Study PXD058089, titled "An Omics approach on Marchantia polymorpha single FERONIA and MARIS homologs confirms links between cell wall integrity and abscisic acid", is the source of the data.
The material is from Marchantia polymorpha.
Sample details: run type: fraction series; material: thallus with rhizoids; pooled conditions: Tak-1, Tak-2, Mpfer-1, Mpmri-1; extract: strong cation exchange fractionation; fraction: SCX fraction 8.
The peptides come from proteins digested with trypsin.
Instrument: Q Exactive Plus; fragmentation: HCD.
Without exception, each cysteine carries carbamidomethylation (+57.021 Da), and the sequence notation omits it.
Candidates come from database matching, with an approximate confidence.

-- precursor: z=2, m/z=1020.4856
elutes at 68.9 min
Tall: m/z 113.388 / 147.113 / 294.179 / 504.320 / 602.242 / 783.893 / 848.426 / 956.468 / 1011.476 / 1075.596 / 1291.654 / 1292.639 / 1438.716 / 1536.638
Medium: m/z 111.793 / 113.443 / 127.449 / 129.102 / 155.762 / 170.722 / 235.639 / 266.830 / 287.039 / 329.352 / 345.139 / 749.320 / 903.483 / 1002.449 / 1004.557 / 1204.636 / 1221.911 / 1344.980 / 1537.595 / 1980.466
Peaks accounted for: 147.113 (y1); 294.179 (y2); 504.320 (y4); 1004.557 (y8); 1075.596 (y9); 1204.636 (y10); 1291.654 (y11); 1438.716 (y12); 783.893 (y13²⁺); 848.426 (y14²⁺); 345.139 (b4); 602.242 (b6); 749.320 (b7); 1536.638 (b14); 129.102 (y1-H2O); 1011.476 (p-H2O²⁺)
Interpretation: SGAEEQFSEATNREPLFK (99%)
Modifications: none
Calculated monoisotopic mass: 2038.9596 Da
Intensity explained: 61%
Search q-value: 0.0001
Observed mass: 2038.957 Da
Order taken from the database: S1-E4, T11-E14, P15-L16